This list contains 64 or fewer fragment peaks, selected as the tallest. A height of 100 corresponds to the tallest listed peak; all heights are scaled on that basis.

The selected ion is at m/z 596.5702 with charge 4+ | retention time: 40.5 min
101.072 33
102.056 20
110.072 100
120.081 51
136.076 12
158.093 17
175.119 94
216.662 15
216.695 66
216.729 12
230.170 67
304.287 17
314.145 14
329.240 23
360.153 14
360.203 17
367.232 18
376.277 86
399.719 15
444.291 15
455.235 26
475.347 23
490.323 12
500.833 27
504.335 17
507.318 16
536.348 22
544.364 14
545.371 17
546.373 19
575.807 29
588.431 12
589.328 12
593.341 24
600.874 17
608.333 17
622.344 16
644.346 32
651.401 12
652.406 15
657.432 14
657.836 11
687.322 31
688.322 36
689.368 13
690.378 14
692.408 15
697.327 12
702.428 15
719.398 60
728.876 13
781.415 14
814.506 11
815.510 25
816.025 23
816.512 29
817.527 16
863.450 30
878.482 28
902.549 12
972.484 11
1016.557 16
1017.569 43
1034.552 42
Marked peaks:
- immonium Q, 101.072
- immonium H, 110.072
- immonium Y, 136.076
- intact tag, 230.170
- y_4²⁺, 360.203
- y_1, 376.277
- b_6²⁺, 455.235
- y_2, 507.318
- b_8²⁺, 575.807
- y_3, 622.344
- b_4, 644.346
- y_4, 719.398
Likeliest peptide: [TMT6plex]-ADLDHQLQYLHTPDMK[TMT6plex]
Probability correct: 99%
Competing matches: -
Matched intensity: 30%
Bond coverage: 7 of 15
Stretches of unproven order: A1-D4, H5-Q6, L7-Q8, Y9-T12

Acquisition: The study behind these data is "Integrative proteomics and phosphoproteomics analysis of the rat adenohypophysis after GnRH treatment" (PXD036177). Sampled organism(s): Rattus norvegicus. Recorded for this sample: material: adenohypophysis; multiplexed conditions: negative control and GnRH (gonadorelin) treated. Enzyme: trypsin. Mass spectrometer Q Exactive HF, fragmentation HCD.